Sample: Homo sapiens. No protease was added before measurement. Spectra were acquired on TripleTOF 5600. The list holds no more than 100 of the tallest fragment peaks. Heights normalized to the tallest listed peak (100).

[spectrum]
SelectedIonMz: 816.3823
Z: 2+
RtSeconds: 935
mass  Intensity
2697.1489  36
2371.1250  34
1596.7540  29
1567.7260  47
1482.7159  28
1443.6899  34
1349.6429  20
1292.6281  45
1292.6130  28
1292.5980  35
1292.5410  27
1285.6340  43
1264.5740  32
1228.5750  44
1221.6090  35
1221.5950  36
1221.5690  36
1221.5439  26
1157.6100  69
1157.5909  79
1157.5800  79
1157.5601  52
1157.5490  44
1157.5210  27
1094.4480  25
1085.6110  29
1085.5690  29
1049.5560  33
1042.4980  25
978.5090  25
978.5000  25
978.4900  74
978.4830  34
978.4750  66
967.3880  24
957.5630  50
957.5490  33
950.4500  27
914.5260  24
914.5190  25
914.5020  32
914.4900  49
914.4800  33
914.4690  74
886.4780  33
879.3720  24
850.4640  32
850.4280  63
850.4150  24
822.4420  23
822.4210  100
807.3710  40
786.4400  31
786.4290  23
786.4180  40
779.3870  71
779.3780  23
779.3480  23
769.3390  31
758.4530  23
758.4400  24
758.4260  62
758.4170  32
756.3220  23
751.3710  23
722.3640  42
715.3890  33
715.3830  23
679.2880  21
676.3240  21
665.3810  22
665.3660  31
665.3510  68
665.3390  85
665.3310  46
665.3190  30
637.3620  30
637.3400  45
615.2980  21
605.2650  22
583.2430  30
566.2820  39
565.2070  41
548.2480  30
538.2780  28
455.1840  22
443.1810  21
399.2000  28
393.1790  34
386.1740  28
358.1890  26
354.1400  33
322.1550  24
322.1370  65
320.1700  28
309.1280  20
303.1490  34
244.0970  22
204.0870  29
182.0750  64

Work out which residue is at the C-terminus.
Y, tyrosine.

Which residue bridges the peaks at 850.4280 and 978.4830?
Gap: 128.0550 | Match: glutamine (Q) | Residue mass: 128.0586

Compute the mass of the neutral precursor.
1630.750 Da, the result of (m/z minus 1.00728) times 2.

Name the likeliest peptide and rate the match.
YRM(ox)VVGGAQAGDAGTY, 99%

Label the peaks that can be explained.
665.3390 → b5+
779.3870 → b7+
322.1370 → y3-H2O+
850.4280 → b8+
1285.6340 → b14-CH4SO+
722.3640 → b6+
807.3710 → p-H2O++
566.2820 → b4+
1221.5690 → b12+
1292.5980 → b13+
393.1790 → y4-H2O+
303.1490 → b2-NH3+
978.4830 → b9+
914.4800 → b9-CH4SO+
715.3890 → b7-CH4SO+
583.2430 → y6+
538.2780 → a4+
320.1700 → b2+
786.4290 → b8-CH4SO+
1349.6429 → b14+

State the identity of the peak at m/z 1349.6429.
m/z 1349.6429 is assigned as b14+, that is, the first 14 residues (YRMVVGGAQAGDAG), charge 1+.

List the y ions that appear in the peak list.
y6.

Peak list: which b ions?
b2, b4, b5, b6, b7, b8, b9, b12, b13 and b14.